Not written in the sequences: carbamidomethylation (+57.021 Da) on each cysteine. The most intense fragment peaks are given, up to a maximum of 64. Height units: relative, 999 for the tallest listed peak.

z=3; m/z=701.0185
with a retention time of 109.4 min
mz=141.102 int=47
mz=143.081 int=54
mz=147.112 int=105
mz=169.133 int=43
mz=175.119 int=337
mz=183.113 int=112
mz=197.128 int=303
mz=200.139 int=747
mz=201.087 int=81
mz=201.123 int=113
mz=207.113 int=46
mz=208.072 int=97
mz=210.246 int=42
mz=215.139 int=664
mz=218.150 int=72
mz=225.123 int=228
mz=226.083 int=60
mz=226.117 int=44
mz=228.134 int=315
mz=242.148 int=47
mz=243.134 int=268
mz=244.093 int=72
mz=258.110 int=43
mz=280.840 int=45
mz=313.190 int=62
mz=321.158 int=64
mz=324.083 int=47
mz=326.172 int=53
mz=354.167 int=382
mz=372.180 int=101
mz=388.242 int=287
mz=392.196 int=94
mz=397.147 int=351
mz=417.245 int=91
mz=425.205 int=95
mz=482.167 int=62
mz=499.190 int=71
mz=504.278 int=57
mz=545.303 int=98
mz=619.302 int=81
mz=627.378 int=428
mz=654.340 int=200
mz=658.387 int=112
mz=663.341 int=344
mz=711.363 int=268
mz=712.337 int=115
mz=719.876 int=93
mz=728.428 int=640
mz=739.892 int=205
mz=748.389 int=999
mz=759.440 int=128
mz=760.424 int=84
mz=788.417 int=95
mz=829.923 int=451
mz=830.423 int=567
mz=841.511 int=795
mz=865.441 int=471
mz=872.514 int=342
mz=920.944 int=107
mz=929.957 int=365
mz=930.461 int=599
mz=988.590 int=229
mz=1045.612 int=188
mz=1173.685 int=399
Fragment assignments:
175.119 y1
388.242 y3
663.341 y11++
719.876 y12++
748.389 y13++
829.923 y14++
865.441 y15++
929.957 y16++
243.134 b2
372.180 b3
711.363 y6-H2O
712.337 y6-NH3
619.302 y10-NH3++
654.340 y11-H2O++
920.944 y16-H2O++
225.123 b2-H2O
354.167 b3-H2O
425.205 b4-H2O
215.139 a2
201.087 EA internal
242.148 QI internal
830.423 y14++ isotope
930.461 y16++ isotope
First choice: ELEAYGIAQIFHPEDGRR
Est. probability: 90%
Modified residues: none | Monoisotopic mass: 2100.0389 Da | Precursor error: -2.5 ppm | Backbone bonds with an ion: 8 of 17 | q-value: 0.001 | Neutral mass: 2100.034 Da | Residues whose order the peaks leave open: E1-L2, A8-D15, G16-R17

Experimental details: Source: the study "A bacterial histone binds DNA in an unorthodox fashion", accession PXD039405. Sample conditions: organism: Bdellovibrio bacteriovorus; material: cells; extract: whole cell extract; method: Q Exactive, HCD, 120 min gradient. Proteins were digested with trypsin. Fragmentation type: HCD.